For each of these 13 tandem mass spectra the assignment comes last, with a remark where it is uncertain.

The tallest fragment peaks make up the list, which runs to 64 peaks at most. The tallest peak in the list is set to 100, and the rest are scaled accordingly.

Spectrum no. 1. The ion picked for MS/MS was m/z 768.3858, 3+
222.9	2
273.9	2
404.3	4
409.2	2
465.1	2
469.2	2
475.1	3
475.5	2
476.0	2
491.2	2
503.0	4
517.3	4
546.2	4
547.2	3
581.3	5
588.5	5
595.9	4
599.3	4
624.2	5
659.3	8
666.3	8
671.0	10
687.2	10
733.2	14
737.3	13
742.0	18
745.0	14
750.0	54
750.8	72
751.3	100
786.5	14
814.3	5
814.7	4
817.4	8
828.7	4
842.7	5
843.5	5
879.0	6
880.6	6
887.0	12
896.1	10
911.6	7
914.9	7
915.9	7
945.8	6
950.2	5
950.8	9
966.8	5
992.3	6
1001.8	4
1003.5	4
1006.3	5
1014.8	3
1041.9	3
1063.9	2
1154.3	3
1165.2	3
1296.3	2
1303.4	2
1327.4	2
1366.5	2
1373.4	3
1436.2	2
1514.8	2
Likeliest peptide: DSAFIEDDVFYAISALAASLGK - highly likely, 90%
Modified residues: none
Protein match: Importin subunit beta-1 (KAP95, Q06142)
Ion assignments: 273.9 is b3; 404.3 is y4; 475.1 is y5; 546.2 is y6; 659.3 is y7; 687.2 is b12 2+; 817.4 is y9; 914.9 is b17 2+; 950.8 is b18 2+; 992.3 is b9; 1373.4 is b12

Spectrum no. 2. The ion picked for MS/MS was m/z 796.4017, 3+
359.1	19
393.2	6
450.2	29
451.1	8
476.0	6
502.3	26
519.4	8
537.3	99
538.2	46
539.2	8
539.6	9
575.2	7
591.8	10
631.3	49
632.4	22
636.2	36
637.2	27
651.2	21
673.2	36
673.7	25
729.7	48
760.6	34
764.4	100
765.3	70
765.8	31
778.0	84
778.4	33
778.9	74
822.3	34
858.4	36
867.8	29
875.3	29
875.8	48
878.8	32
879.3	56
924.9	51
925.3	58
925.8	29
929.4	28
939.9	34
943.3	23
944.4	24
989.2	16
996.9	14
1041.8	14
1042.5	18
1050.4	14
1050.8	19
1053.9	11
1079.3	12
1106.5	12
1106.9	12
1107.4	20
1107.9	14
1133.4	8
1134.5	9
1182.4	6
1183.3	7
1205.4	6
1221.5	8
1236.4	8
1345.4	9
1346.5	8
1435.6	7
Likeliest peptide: IIMAHNEDEEYLANLETILR - almost certain, 99%
Modified residues: none
Protein match: Nucleoporin NUP120 (NUP120, P35729)
Ion assignments: 502.3 is y4; 591.8 is b10 2+; 631.3 is y5; 632.4 is y5 isotope; 673.2 is b11 2+; 729.7 is b12 2+; 765.8 is b13 2+; 822.3 is b14 2+; 858.4 is y7; 879.3 is b15 2+; 929.4 is y8; 943.3 is b16 2+; 1042.5 is y9; 1050.8 is b18 2+; 1107.4 is b19 2+; 1182.4 is b10; 1345.4 is b11; 1346.5 is b11 isotope

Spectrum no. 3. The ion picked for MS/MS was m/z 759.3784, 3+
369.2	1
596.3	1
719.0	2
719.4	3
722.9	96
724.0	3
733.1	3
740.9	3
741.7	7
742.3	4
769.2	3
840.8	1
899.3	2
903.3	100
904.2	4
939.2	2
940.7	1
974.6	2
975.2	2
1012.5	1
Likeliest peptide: EYVFDPSLSQGSGDVVVQPPR - about even, 60%
Ion assignments: -

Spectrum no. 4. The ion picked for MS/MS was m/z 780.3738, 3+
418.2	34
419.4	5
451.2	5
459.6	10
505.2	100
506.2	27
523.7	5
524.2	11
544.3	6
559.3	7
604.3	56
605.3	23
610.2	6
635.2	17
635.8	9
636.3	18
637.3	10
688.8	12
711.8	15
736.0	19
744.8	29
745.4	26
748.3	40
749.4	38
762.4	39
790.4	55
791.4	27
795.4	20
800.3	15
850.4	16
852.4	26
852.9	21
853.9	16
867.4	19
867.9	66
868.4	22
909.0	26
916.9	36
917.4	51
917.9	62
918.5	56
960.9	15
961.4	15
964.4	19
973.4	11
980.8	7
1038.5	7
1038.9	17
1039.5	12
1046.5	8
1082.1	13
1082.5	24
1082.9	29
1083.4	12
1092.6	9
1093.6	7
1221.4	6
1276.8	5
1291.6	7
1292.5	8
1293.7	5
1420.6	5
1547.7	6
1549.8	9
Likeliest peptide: LSKNC[+45.9877]QPTKFHEMLNEFAR - highly likely, 90%
Protein match: NAD-dependent histone deacetylase HST4 (HST4, P53688)
Ion assignments: 459.6 is b8 2+; 505.2 is y8 2+ or y4-NH3; 524.2 is b9 2+; 636.3 is y5; 711.8 is y11 2+; 762.4 is y12 2+; 800.3 is b7-NH3; 852.4 is b14 2+; 918.5 is b8; 1038.5 is b17-H2O 2+; 1046.5 is b9; 1082.9 is b18 2+

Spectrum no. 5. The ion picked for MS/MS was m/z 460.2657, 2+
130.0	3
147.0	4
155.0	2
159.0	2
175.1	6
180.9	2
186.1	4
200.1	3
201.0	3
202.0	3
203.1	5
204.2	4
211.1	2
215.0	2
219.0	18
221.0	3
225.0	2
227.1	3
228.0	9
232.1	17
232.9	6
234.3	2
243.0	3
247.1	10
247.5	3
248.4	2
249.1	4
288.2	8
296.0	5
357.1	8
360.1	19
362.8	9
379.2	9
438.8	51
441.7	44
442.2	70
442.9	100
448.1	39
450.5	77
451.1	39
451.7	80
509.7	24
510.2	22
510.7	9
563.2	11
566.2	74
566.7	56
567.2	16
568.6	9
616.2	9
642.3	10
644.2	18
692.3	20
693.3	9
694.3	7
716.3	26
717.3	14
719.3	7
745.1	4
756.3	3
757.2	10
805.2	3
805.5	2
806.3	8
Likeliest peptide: LNEIFVGK - more likely than not, 65%
Ion assignments: 130.0 is y1-NH3; 147.0 is y1; 186.1 is y2-H2O; 200.1 is a2; 211.1 is b2-NH3; 228.0 is b2; 357.1 is b3; 451.1 is prec-H2O 2+; 563.2 is y5; 692.3 is y6; 693.3 is y6 isotope; 716.3 is b6; 717.3 is b6 isotope; 756.3 is b7-NH3; 806.3 is y7

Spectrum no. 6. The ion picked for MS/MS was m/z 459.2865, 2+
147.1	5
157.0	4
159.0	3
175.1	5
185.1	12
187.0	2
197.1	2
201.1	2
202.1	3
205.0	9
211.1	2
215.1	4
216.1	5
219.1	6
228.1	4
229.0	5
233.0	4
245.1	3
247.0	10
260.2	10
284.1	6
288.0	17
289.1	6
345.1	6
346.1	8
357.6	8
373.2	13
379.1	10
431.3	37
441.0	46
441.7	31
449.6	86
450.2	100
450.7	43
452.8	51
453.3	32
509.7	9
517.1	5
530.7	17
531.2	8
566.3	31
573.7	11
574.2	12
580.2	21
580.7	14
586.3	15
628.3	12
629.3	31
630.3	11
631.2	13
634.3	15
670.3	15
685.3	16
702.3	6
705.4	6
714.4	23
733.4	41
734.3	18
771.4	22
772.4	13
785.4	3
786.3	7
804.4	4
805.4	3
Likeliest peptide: LAVSSSLIK - more likely than not, 65%
Ion assignments: 147.1 is y1; 157.0 is a2; 185.1 is b2; 260.2 is y2; 284.1 is b3; 373.2 is y3; 450.2 is prec-H2O 2+; 634.3 is y6; 733.4 is y7; 734.3 is y7 isotope; 771.4 is b8; 772.4 is b8 isotope; 786.3 is y8-H2O; 804.4 is y8

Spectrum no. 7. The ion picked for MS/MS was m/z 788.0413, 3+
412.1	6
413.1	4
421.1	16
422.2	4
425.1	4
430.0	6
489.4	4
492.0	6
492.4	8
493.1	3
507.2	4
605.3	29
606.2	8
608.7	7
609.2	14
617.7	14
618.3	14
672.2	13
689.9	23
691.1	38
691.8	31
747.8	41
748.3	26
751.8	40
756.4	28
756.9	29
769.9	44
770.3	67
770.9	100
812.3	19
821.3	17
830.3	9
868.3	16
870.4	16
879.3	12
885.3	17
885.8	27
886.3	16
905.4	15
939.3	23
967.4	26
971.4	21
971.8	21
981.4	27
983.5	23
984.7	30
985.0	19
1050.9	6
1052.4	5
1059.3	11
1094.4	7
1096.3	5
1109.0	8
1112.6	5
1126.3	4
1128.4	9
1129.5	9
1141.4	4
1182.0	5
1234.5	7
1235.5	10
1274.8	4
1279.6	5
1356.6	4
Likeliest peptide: DNSLYFQLFNNTNSVLAGNCK - highly likely, 90%
Protein match: Autophagy-related protein 19 (ATG19, P35193)
Ion assignments: 412.1 is b4-H2O; 421.1 is y4; 422.2 is y4 isotope; 430.0 is b4; 492.4 is y5; 605.3 is y6; 606.2 is y6 isotope; 617.7 is y12 2+; 691.1 is y13 2+; 747.8 is y14 2+; 812.3 is y15 2+; 830.3 is b14 2+; 868.3 is b7; 870.4 is b15-H2O 2+; 879.3 is b15 2+; 885.8 is y16 2+; 905.4 is y9; 967.4 is y17 2+; 971.8 is b17 2+; 981.4 is b8; 1128.4 is b9; 1234.5 is y12; 1356.6 is b11

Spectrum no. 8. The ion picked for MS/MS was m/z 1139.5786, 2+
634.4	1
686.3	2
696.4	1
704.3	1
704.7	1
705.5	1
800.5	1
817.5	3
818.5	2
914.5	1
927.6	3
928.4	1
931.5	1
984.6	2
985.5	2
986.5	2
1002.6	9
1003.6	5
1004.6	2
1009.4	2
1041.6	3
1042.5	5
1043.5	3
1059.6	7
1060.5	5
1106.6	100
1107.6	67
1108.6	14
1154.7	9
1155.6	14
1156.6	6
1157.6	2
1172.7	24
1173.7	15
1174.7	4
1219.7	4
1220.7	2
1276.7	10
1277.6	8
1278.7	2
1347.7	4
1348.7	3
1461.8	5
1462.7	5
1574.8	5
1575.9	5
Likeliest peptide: VFQETVINAGLPPSEFWSTR - highly likely, 90%
Modified residues: none
Protein match: General transcription and DNA repair factor IIH subunit TFB1 (TFB1, P32776)
Ion assignments: 686.3 is b6-H2O; 696.4 is y5; 817.5 is b7; 818.5 is b7 isotope; 914.5 is b8-NH3; 931.5 is b8; 984.6 is b9-H2O; 985.5 is b9-NH3; 986.5 is b9-NH3 isotope; 1002.6 is b9; 1003.6 is b9 isotope; 1009.4 is y8; 1041.6 is b10-H2O; 1042.5 is b10-NH3; 1043.5 is b10-NH3 isotope; 1059.6 is b10; 1060.5 is b10 isotope; 1106.6 is y9; 1107.6 is y9 isotope; 1154.7 is b11-H2O; 1155.6 is b11-NH3; 1156.6 is b11-NH3 isotope; 1172.7 is b11; 1173.7 is b11 isotope; 1219.7 is y10; 1220.7 is y10 isotope; 1276.7 is y11; 1277.6 is y11 isotope; 1347.7 is y12; 1461.8 is y13; 1462.7 is y13 isotope; 1574.8 is y14; 1575.9 is y14 isotope

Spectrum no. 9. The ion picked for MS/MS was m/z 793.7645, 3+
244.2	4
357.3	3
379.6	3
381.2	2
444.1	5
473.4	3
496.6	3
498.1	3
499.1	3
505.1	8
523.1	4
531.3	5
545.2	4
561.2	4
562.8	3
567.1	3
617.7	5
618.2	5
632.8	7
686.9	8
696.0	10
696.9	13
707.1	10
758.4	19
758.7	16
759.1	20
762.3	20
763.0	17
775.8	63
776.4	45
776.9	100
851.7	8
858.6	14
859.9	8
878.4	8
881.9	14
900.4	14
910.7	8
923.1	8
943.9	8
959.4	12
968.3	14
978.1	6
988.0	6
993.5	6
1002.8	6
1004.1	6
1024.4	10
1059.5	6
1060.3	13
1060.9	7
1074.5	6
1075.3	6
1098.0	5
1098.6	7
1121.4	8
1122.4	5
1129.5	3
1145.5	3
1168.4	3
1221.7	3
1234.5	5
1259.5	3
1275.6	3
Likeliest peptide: NAFISQFSLILADDSIVTSLPK - highly likely, 90%
Modified residues: none
Protein match: Proteasome-interacting protein CIC1 (CIC1, P38779)
Ion assignments: 244.2 is y2; 357.3 is y3; 444.1 is y4; 545.2 is y5; 878.4 is b8-NH3; 959.4 is y9 or b18-H2O 2+; 1024.4 is y19 2+; 1074.5 is y10; 1121.4 is b10; 1122.4 is b10 isotope; 1145.5 is y11

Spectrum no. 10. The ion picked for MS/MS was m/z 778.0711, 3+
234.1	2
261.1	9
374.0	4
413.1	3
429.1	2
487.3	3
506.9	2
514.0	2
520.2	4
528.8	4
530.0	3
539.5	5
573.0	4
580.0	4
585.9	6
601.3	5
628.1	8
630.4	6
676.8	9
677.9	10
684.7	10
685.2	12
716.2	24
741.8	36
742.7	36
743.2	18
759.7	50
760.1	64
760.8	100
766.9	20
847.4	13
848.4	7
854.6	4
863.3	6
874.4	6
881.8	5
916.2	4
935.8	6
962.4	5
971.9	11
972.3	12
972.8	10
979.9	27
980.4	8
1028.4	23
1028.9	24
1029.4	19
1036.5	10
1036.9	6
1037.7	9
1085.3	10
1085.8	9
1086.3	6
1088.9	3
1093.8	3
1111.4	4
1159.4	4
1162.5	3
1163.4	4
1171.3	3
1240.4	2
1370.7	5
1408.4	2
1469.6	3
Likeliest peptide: VSNQQMLQQLSLVM[Oxidation]DNLINK - highly likely, 85%
Modified residues: oxidation on M14
Protein match: General transcription and DNA repair factor IIH subunit TFB1 (TFB1, P32776)
Ion assignments: 261.1 is y2; 429.1 is b4; 487.3 is y4; 585.9 is b10 2+; 601.3 is y5; 676.8 is b12-H2O 2+; 716.2 is y6; 766.9 is y13 2+; 863.3 is y7; 962.4 is y8; 979.9 is b17 2+; 1036.5 is b18 2+; 1093.8 is b19 2+; 1162.5 is y10; 1370.7 is b12; 1469.6 is b13

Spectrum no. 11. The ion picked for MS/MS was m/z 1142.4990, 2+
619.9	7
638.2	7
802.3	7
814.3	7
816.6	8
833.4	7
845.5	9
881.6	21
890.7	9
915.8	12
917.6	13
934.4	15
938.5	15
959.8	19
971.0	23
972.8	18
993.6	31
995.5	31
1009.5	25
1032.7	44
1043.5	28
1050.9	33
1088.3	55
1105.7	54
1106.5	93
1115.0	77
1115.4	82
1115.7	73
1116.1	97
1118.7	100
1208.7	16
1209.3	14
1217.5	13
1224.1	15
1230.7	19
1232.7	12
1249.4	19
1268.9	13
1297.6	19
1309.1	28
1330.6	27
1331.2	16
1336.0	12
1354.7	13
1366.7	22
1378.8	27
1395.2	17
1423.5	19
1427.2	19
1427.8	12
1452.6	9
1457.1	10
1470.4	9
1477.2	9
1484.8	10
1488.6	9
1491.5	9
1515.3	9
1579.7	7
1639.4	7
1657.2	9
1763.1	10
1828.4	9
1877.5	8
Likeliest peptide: no confident match

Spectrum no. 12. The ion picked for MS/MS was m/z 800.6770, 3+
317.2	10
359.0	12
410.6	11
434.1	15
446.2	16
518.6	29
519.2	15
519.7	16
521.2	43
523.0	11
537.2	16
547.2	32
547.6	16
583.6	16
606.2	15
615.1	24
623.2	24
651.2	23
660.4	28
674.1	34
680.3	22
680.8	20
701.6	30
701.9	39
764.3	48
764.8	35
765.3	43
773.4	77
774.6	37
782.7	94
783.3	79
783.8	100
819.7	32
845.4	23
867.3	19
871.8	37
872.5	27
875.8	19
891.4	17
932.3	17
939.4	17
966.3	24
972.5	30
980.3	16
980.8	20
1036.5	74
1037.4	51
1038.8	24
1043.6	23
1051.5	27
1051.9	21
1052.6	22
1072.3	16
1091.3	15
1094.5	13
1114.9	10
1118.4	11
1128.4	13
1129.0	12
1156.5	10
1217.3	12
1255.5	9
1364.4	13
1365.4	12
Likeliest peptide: no reliable match

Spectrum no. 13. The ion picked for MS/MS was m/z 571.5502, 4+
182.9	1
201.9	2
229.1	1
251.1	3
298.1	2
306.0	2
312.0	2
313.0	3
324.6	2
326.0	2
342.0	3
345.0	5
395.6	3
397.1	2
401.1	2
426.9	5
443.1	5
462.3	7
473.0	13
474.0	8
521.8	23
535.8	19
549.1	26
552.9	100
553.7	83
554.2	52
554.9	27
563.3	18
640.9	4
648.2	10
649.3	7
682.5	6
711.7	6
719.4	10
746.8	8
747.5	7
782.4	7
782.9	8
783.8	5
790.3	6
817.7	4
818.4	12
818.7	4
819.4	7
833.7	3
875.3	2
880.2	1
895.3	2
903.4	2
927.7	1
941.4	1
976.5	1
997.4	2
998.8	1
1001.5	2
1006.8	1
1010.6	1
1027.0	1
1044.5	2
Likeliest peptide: HVPSKPVSNTTSWAAAVSVDTK as its M+1 isotope - highly likely, 90%
Modified residues: none
Ion assignments: 345.0 is y3-H2O; 395.6 is y8 2+; 462.3 is y4; 521.8 is b15 3+; 549.1 is y5 or b5; 648.2 is y6; 719.4 is y7; 746.8 is b14 2+; 782.4 is b15 2+; 790.3 is y8; 818.4 is b16 2+

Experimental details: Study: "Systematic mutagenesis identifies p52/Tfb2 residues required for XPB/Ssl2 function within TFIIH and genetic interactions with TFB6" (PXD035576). Sample organism: Saccharomyces cerevisiae. Proteins were proteolysed with trypsin. MS/MS acquired on Orbitrap Eclipse. Fragment m/z values are accurate only to about 0.5.